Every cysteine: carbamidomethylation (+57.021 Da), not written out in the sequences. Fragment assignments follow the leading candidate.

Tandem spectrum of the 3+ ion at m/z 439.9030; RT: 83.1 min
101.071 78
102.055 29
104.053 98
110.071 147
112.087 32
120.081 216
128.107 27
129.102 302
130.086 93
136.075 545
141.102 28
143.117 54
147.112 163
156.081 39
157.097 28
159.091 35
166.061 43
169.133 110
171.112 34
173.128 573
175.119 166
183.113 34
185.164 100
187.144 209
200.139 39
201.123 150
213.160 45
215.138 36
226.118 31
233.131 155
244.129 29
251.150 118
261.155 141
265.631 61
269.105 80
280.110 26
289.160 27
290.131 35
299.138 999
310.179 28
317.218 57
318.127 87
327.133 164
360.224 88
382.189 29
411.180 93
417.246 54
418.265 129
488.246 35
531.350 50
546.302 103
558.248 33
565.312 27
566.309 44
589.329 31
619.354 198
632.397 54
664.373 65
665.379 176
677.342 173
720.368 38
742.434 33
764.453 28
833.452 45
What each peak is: 147.11 is y1 +K; 317.22 is y3 +GI; 418.27 is y4 +T; 531.35 is y5 +L; 632.40 is y6 +T; 251.15 is b2 +LH; 411.18 is b3 +C; 558.25 is b4 +F; 129.10 is y1-18; 130.09 is y1-17; 201.12 is y4-17^2; 101.07 is Imm-Q; 110.07 is Imm-H; 120.08 is Imm-F
First choice: LHCFQTLTGIK
Probability: 99%
Chemical formula: C59H96N16O16S
Monoisotopic mass: 1316.6911 Da
Error: -3.0 ppm
From protein: Trafficking protein particle complex subunit 4 (Trappc4, Q9ES56)
Species: Mus musculus
Measured neutral mass: 1316.687 Da
Order taken from the database: L1-H2, G9-I10

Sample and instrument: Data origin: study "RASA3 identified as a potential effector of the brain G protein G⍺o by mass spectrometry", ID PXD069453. Organism(s): Mus musculus. The sample: material: whole brain lysate immunoprecipitate; treatment: anti-Gαo IP, GTPγS; dose: 100 µM nucleotide; extract: gel plug in-gel tryptic digest. For digestion, trypsin was used. Peptides were fragmented with HCD and the spectra were recorded on Q Exactive Plus.